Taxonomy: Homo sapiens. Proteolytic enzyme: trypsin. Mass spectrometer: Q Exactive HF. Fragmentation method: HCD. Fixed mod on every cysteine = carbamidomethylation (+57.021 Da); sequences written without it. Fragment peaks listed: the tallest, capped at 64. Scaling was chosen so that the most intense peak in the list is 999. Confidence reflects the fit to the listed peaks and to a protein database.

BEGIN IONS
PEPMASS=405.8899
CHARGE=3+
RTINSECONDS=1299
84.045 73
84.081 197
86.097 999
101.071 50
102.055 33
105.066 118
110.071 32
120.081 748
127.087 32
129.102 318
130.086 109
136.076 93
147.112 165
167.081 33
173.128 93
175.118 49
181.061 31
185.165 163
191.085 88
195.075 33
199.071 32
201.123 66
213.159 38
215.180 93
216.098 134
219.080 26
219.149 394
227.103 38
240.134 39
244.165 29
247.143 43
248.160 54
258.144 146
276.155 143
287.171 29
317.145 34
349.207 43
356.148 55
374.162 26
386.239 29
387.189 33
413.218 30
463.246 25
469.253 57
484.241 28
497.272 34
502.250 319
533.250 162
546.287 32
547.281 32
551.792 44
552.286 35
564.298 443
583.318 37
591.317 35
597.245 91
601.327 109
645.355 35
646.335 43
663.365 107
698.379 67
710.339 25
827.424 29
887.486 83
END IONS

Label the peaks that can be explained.
86.097 immonium L/I
502.250 y4+
129.102 y1-H2O+
84.081 immonium K-NH3
147.112 y1+
258.144 y2-H2O+
276.155 y2+
130.086 y1-NH3+
601.327 y5+
173.128 a2+
887.486 y8+
84.045 immonium E-H2O
201.123 b2+
356.148 internal PEE
101.071 immonium Q
551.792 y10++
102.055 immonium E
387.189 y3-H2O+
287.171 internal GTK
386.239 internal GTKV
484.241 y4-H2O+

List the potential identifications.
ISQGTKVPEEK
Assignment confidence: near certain